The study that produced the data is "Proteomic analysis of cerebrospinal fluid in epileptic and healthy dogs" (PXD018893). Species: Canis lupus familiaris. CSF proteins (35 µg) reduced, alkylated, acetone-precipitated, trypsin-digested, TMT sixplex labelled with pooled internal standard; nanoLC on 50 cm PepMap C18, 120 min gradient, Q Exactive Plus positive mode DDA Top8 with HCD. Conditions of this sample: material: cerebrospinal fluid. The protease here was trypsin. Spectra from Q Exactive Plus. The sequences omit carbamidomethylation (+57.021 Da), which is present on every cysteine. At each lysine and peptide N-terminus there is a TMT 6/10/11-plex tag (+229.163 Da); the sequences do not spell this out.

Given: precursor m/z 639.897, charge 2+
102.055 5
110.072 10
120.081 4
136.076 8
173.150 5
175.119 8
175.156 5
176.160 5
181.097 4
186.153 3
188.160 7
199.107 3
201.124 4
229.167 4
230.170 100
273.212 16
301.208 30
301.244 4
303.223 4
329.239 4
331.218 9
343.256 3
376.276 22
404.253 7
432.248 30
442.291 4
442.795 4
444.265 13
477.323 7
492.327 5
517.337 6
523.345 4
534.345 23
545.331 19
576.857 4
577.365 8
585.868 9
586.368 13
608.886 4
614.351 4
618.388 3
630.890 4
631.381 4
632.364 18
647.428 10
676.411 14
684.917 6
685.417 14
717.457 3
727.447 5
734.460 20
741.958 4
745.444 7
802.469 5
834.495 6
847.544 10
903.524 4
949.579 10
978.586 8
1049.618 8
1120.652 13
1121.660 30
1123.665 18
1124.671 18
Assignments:
230.170  tag ion
273.212  a1
301.208  b1
376.276  y1
404.253  a2
432.248  b2
477.323  y2
517.337  a3
534.345  y3
545.331  b3
614.351  b4-H2O
630.890  precursor-H2O^2
631.381  precursor-NH3^2
632.364  b4
647.428  y4
717.457  a5
734.460  y5
745.444  b5
802.469  b6
847.544  y6
903.524  b7
978.586  y7
Putative peptide: AMLSLGTK
Assignment confidence: 0.99
Modifications: only the fixed ones
Intensity explained: 53%
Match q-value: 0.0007
Precursor neutral mass: 1277.779 Da
Specificity: one end was not made by the enzyme
Residues the ladder does not order: none